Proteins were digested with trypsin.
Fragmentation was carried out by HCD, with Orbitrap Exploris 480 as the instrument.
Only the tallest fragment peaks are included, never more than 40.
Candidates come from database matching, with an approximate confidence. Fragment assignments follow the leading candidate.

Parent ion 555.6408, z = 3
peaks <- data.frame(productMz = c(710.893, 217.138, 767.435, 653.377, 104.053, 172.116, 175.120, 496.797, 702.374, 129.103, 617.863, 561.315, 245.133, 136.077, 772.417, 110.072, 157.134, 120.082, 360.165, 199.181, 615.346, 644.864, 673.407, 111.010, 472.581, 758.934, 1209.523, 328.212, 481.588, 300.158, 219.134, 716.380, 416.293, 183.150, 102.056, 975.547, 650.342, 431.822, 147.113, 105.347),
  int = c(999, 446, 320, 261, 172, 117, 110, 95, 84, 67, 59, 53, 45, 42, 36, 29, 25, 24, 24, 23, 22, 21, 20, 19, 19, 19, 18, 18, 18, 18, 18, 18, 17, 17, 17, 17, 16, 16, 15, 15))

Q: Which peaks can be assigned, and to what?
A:
ion	m/z
y11²⁺	710.893
a2	217.138
y12²⁺	767.435
y10²⁺	653.377
imm(M)	104.053
y1	175.120
y7²⁺	496.797
y11-NH3²⁺	702.374
y9²⁺	617.863
y8²⁺	561.315
b2	245.133
imm(Y)	136.077
b3	360.165
y10-NH3²⁺	644.864
int IDA	300.158
imm(E)	102.056
y7-NH3	975.547

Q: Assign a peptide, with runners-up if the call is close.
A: MIDALEYRAWKLR, probability 99%

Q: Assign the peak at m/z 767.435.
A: The annotation at m/z 767.435 is y12²⁺, which stands for the last 12 residues (IDALEYRAWKLR), charge 2+.

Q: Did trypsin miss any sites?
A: The sequence shows 2: after R8 and K11.

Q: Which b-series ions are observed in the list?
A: b2 and b3.